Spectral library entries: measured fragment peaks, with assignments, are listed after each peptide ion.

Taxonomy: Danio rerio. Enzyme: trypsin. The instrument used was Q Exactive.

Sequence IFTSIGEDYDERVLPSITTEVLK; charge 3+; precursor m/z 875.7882
picco 183.148: 7
picco 185.091: 10
picco 185.163: 7
picco 187.143: 8
picco 191.117: 7
picco 197.128: 9
picco 199.179: 12
picco 200.138: 10
picco 201.122: 19
picco 213.086: 8
picco 215.101: 7
picco 215.137: 13
picco 216.930: 8
picco 227.174: 13
picco 228.133: 13
picco 229.117: 7
picco 233.163: 100 a2
picco 242.184: 7 y2-H2O
picco 243.132: 10
picco 246.154: 12
picco 249.088: 23
picco 249.121: 14
picco 260.195: 32 y2
picco 261.158: 52 b2
picco 272.159: 8
picco 280.163: 7 internal-LPS-H2O
picco 284.159: 11
picco 296.195: 7
picco 298.175: 6 internal-LPS
picco 314.169: 6
picco 318.143: 12
picco 318.177: 8
picco 327.165: 7
picco 331.233: 8
picco 341.216: 11
picco 344.194: 10 b3-H2O
picco 348.156: 14
picco 359.262: 14 y3
picco 362.204: 14 b3
picco 399.222: 8 internal-PSIT
picco 403.232: 7
picco 413.213: 16
picco 414.221: 7
picco 421.242: 7
picco 431.223: 31 b4-H2O
picco 486.713: 53
picco 488.306: 7 y4
picco 589.352: 10 y5
picco 611.296: 7
picco 629.308: 13 internal-PSITTE
picco 690.395: 13 y6
picco 710.363: 8
picco 722.357: 9
picco 728.381: 7
picco 742.940: 22 y13^2
picco 743.438: 31 y13^2 isotope
picco 779.860: 7
picco 830.352: 27
picco 831.366: 18
picco 858.400: 9
picco 867.444: 6
picco 880.414: 7
picco 881.977: 17 y15^2
picco 902.937: 8 b16-H2O^2
picco 929.429: 14
picco 930.448: 9
picco 939.481: 13 y16^2
picco 987.562: 45 y9
picco 1004.011: 7 y17^2
picco 1004.505: 15 y17^2 isotope
picco 1005.478: 7
picco 1032.524: 98 y18^2
picco 1034.491: 13
picco 1049.491: 8
picco 1057.495: 10
picco 1077.478: 34
picco 1089.066: 21 y19^2
picco 1089.555: 32
picco 1090.545: 12
picco 1095.510: 10
picco 1114.585: 7
picco 1132.571: 31 y20^2
picco 1134.536: 22
picco 1180.563: 9
picco 1183.109: 60 y21^2
picco 1190.583: 10
picco 1202.647: 13
picco 1230.702: 26
picco 1256.645: 11 y22^2
picco 1277.598: 15
picco 1297.596: 17
picco 1327.644: 7
picco 1331.717: 17
picco 1374.644: 8
picco 1378.641: 23
picco 1402.737: 19
picco 1501.796: 7
picco 1653.765: 10
picco 1705.772: 7
picco 1804.854: 9 b16-H2O
Match confidence: 0.90

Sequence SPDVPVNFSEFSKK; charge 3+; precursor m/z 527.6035
picco 110.071: 19
picco 115.087: 10
picco 120.081: 100 immonium F
picco 123.117: 8
picco 129.102: 59 y1-H2O
picco 130.065: 7
picco 130.086: 16 y1-NH3
picco 136.075: 38
picco 141.102: 6
picco 143.081: 6
picco 143.118: 57
picco 147.112: 35 y1
picco 156.102: 5
picco 157.097: 22 a2
picco 157.133: 18
picco 159.091: 6
picco 169.097: 5
picco 169.133: 25
picco 171.112: 19
picco 173.128: 12
picco 175.119: 10
picco 183.112: 6
picco 185.091: 17 b2
picco 185.128: 12
picco 185.164: 7
picco 187.107: 21
picco 187.143: 6
picco 193.096: 9
picco 197.128: 17
picco 199.179: 6
picco 201.123: 80
picco 202.107: 6
picco 204.134: 5
picco 207.112: 5
picco 213.087: 25
picco 214.086: 17
picco 215.138: 8
picco 216.134: 13
picco 217.079: 7
picco 221.091: 7
picco 226.119: 5
picco 228.134: 6
picco 229.118: 15
picco 234.123: 6
picco 244.093: 10
picco 244.156: 19
picco 246.133: 24
picco 260.197: 7
picco 275.207: 8 y2
picco 282.109: 5 b3-H2O
picco 294.181: 12
picco 300.118: 28 b3
picco 311.171: 19 internal-PVN
picco 312.154: 12 internal-PDV
picco 318.123: 6
picco 357.175: 6
picco 361.243: 5
picco 362.239: 9 y3
picco 364.149: 6 internal-FSE
picco 371.191: 17 a4
picco 399.186: 19 b4
picco 406.747: 10
picco 460.184: 7
picco 471.218: 8
picco 471.291: 8
picco 478.194: 7 internal-NFSE
picco 492.254: 10
picco 496.241: 12 b5
picco 509.308: 14 y4
picco 583.302: 9 y10-NH3^2
picco 584.380: 6
picco 591.810: 15 y10^2
picco 595.308: 7 b6
picco 607.281: 11
picco 611.326: 5
picco 622.319: 5 internal-PDVPVN
picco 638.351: 15 y5
picco 664.272: 10
picco 685.357: 5
picco 709.350: 7 b7
picco 713.421: 9
picco 720.361: 10
picco 725.382: 32 y6
picco 727.438: 11
picco 729.416: 10
picco 755.404: 14
picco 758.482: 7
picco 774.386: 5
picco 779.408: 11
picco 810.432: 5
picco 827.460: 25
picco 833.448: 5
picco 870.526: 5
picco 872.454: 15 y7
picco 884.448: 29
picco 942.468: 6
picco 969.469: 7 y8-NH3
picco 986.493: 24 y8
picco 1085.561: 6 y9
picco 1182.617: 7 y10
Match confidence: 0.99

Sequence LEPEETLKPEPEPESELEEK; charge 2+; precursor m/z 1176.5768
picco 175.118: 7
picco 176.675: 4
picco 192.839: 5
picco 215.138: 8 a2
picco 227.102: 12
picco 243.133: 7 b2
picco 258.144: 7 y2-H2O
picco 262.136: 5
picco 276.155: 9 y2
picco 308.088: 58
picco 328.552: 4
picco 332.163: 13
picco 340.297: 5
picco 356.144: 30 internal-EPE
picco 356.182: 5
picco 387.186: 5 y3-H2O
picco 389.185: 5
picco 439.182: 12
picco 444.207: 5
picco 457.193: 17 internal-PEET
picco 461.199: 5
picco 470.259: 7
picco 474.292: 5
picco 518.279: 7 y4
picco 525.269: 7
picco 542.280: 5
picco 552.264: 11
picco 570.275: 11 internal-PEETL
picco 603.345: 6
picco 681.297: 8 b6-H2O
picco 685.320: 8
picco 698.382: 10
picco 699.313: 6 b6
picco 702.350: 12
picco 734.356: 6 y6
picco 737.417: 10
picco 767.424: 5
picco 801.410: 14
picco 812.401: 11 b7
picco 935.434: 8
picco 947.449: 22
picco 960.453: 21 y8
picco 974.490: 5
picco 987.434: 6
picco 1006.518: 39
picco 1022.564: 11
picco 1037.502: 6
picco 1055.509: 41 y18^2
picco 1095.531: 18
picco 1096.520: 61
picco 1111.635: 88
picco 1113.623: 14
picco 1137.547: 6
picco 1143.990: 15
picco 1158.605: 23
picco 1159.591: 21
picco 1167.570: 14 precursor-H2O^2
picco 1186.545: 29 y10
picco 1344.673: 17
picco 1392.675: 9 b12
picco 1394.648: 8 y12-H2O
picco 1412.638: 100 y12
picco 1413.621: 33
picco 1414.659: 8
picco 1540.736: 18 y13
picco 1581.738: 8
picco 1648.750: 7
picco 1649.780: 10
picco 1670.753: 6
Match confidence: 0.95
Alternative assignments: LEPETELKPEPEPESELEEK [0.05]

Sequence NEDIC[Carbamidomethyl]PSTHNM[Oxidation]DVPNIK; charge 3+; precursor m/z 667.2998
picco 139.021: 19
picco 147.112: 64 y1
picco 157.061: 12
picco 169.134: 13
picco 171.076: 18
picco 173.127: 14
picco 175.119: 35
picco 181.060: 13
picco 183.113: 18
picco 185.055: 17
picco 187.071: 15
picco 196.063: 59
picco 197.128: 13
picco 198.086: 14
picco 199.071: 25
picco 201.123: 52
picco 207.112: 12
picco 212.103: 36
picco 215.138: 21
picco 216.097: 56 a2
picco 217.280: 13
picco 219.116: 21
picco 221.129: 34
picco 223.153: 16
picco 226.082: 43 b2-H2O
picco 227.066: 14 b2-NH3
picco 229.118: 20
picco 234.144: 13
picco 244.093: 76 b2
picco 244.166: 38
picco 245.076: 12
picco 247.112: 22
picco 249.125: 42
picco 251.150: 21
picco 260.196: 29 y2
picco 308.088: 34
picco 311.138: 12
picco 311.171: 12 internal-VPN
picco 319.111: 12
picco 325.187: 18 internal-PNI
picco 342.091: 12 b3-NH3
picco 343.233: 47
picco 359.119: 57 b3
picco 380.146: 15
picco 385.087: 100
picco 385.269: 21
picco 433.245: 15
picco 454.264: 14 y4-NH3
picco 459.266: 21
picco 470.260: 20
picco 471.292: 83 y4
picco 476.316: 20
picco 496.226: 36
picco 517.356: 40
picco 553.743: 26
picco 570.360: 32 y5
picco 604.306: 13 y11-CH4SO^2
picco 610.278: 19
picco 636.306: 14 y11^2
picco 648.299: 15
picco 649.309: 22
picco 652.830: 24 y12-CH4SO^2
picco 658.820: 12
picco 661.317: 13
picco 671.346: 27
picco 672.350: 39
picco 684.831: 53 y12^2
picco 724.335: 15
picco 732.853: 17
picco 739.288: 19
picco 764.834: 12
picco 765.349: 14
picco 790.360: 29
picco 800.439: 20
picco 832.425: 16 y7
picco 868.552: 20
picco 875.420: 12
picco 882.466: 14 y8-CH4SO
picco 889.425: 18
picco 898.369: 20
picco 899.521: 12
picco 911.373: 22
picco 946.472: 17 y8
picco 947.511: 45
picco 948.525: 48
picco 950.528: 12
picco 951.479: 25
picco 952.497: 51
picco 970.544: 16
picco 978.496: 24
picco 989.513: 15
picco 990.487: 21
picco 1058.409: 15
picco 1081.522: 15
picco 1089.549: 17
picco 1137.547: 19
picco 1138.561: 28
picco 1151.731: 65
picco 1194.590: 15
picco 1368.660: 17 y12
Match confidence: 0.99

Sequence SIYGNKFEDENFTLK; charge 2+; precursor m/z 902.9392
picco 129.102: 41 y1-H2O
picco 130.086: 17 y1-NH3
picco 136.076: 46 immonium Y
picco 141.102: 15
picco 143.117: 5
picco 147.113: 31 y1
picco 159.077: 4
picco 169.097: 14
picco 171.113: 4
picco 173.128: 55 a2
picco 175.118: 11
picco 185.092: 5
picco 187.144: 13
picco 200.139: 4
picco 201.123: 23 b2
picco 213.032: 100
picco 215.029: 6
picco 215.138: 13
picco 217.179: 5
picco 221.092: 4
picco 226.118: 11
picco 229.119: 5
picco 235.015: 7
picco 235.107: 9
picco 238.118: 6
picco 242.150: 4
picco 242.186: 4 y2-H2O
picco 256.129: 7
picco 260.196: 26 y2
picco 283.139: 7
picco 286.139: 7
picco 300.170: 4
picco 309.156: 5
picco 327.166: 7
picco 335.134: 9 internal-YGN
picco 345.155: 4
picco 361.244: 15 y3
picco 364.187: 4 b3
picco 425.058: 9
picco 446.203: 6
picco 463.226: 4 internal-YGNK
picco 491.799: 10
picco 495.978: 5
picco 496.985: 6
picco 508.313: 5 y4
picco 540.322: 5
picco 541.371: 17
picco 549.332: 31
picco 575.850: 11
picco 584.849: 52
picco 610.302: 5
picco 622.354: 5 y5
picco 646.329: 4 b6-NH3
picco 654.449: 4
picco 658.317: 5
picco 673.286: 4
picco 690.999: 5
picco 691.359: 5
picco 693.341: 4
picco 721.349: 6 y12^2
picco 721.852: 6 y12^2 isotope
picco 741.490: 14
picco 751.400: 12 y6
picco 768.335: 4
picco 769.343: 7
picco 792.394: 4 b7-H2O
picco 793.387: 4 b7-NH3
picco 794.375: 6 y13-NH3^2
picco 794.862: 4
picco 802.886: 12 y13^2
picco 803.381: 17
picco 810.411: 5 b7
picco 823.433: 7
picco 842.537: 19
picco 866.433: 9 y7
picco 881.423: 6
picco 893.512: 4
picco 894.425: 9 precursor-NH3^2
picco 905.493: 4
picco 913.573: 11
picco 937.468: 7
picco 939.465: 4 b8
picco 947.474: 4
picco 995.465: 16 y8
picco 1000.605: 26
picco 1054.478: 6 b9
picco 1066.514: 5
picco 1067.514: 5
picco 1142.534: 32 y9
picco 1166.577: 6
picco 1167.582: 8
picco 1168.575: 9
picco 1183.532: 6 b10
picco 1270.627: 9 y10
picco 1297.563: 8 b11
picco 1384.650: 4 y11
picco 1441.696: 11 y12
picco 1587.730: 4 y13-NH3
picco 1604.750: 5 y13
picco 1605.746: 6 y13 isotope
Match confidence: 0.99

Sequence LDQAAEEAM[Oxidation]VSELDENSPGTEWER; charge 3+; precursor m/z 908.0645
picco 187.144: 4
picco 189.086: 4 internal-SE-CO
picco 199.072: 3 internal-SE-H2O
picco 200.102: 3 internal-QA
picco 201.086: 5 internal-AE
picco 201.123: 6 a2
picco 215.138: 5 internal-EL-CO
picco 217.081: 9 internal-SE
picco 219.079: 4 internal-AM[Oxidation]
picco 227.174: 3
picco 229.117: 11 b2
picco 243.133: 4 internal-EL
picco 244.092: 6 internal-DQ
picco 244.165: 3
picco 245.075: 7 internal-DE
picco 245.186: 4
picco 254.151: 3
picco 271.139: 3 internal-QAA
picco 304.160: 8 y2
picco 315.130: 7 internal-DQA
picco 330.111: 5 internal-EAM[Oxidation]-H2O
picco 348.121: 5 internal-EAM[Oxidation]
picco 357.176: 15 b3
picco 358.169: 4
picco 367.161: 3
picco 386.166: 5 internal-DQAA
picco 401.170: 3
picco 428.212: 5 b4
picco 428.700: 4 y7-H2O^2
picco 437.706: 20 y7^2
picco 459.153: 5
picco 472.209: 3 y8-H2O^2
picco 477.165: 3 internal-EEAM[Oxidation]
picco 481.236: 6 b5-H2O
picco 490.240: 21 y3
picco 499.250: 7 b5
picco 568.271: 4
picco 583.312: 4
picco 610.283: 3 b6-H2O
picco 619.286: 10 y4
picco 628.295: 8 b6
picco 642.286: 4
picco 663.339: 5
picco 680.323: 4
picco 681.350: 5
picco 689.319: 6
picco 698.331: 4
picco 699.307: 5
picco 700.291: 3 internal-PGTEWE
picco 702.313: 3 y5-H2O
picco 703.303: 7 y5-NH3
picco 707.323: 4
picco 712.315: 13
picco 720.331: 7 y5
picco 721.320: 17
picco 721.831: 4
picco 730.325: 3
picco 738.375: 4
picco 754.865: 6
picco 757.328: 7 b7
picco 759.349: 3 y6-H2O
picco 763.863: 4
picco 768.863: 4
picco 775.305: 4
picco 777.353: 22 y6
picco 828.367: 9 b8
picco 856.391: 3 y7-H2O
picco 857.383: 6 y7-NH3
picco 874.403: 100 y7
picco 935.464: 3
picco 943.420: 7 y8-H2O
picco 953.465: 5
picco 957.398: 4 b9-H2O
picco 961.433: 29 y8
picco 975.404: 12 b9
picco 1057.473: 5 y9-H2O
picco 1058.447: 7 y9-NH3
picco 1074.479: 6 b10
picco 1075.478: 27 y9
picco 1079.532: 4
picco 1097.526: 4
picco 1136.536: 5
picco 1143.532: 5
picco 1154.532: 3
picco 1170.462: 5
picco 1186.507: 7 y10-H2O
picco 1187.491: 7 y10-NH3
picco 1204.527: 15 y10
picco 1205.511: 6
picco 1301.570: 8
picco 1302.534: 11 y11-NH3
picco 1319.548: 23 y11
picco 1353.710: 8
picco 1415.624: 4 y12-NH3
picco 1432.631: 8 y12
picco 1441.637: 3
picco 1544.658: 3 y13-NH3
picco 1561.695: 3 y13
picco 1631.696: 5 y14-NH3
picco 1648.706: 6 y14
Match confidence: 0.99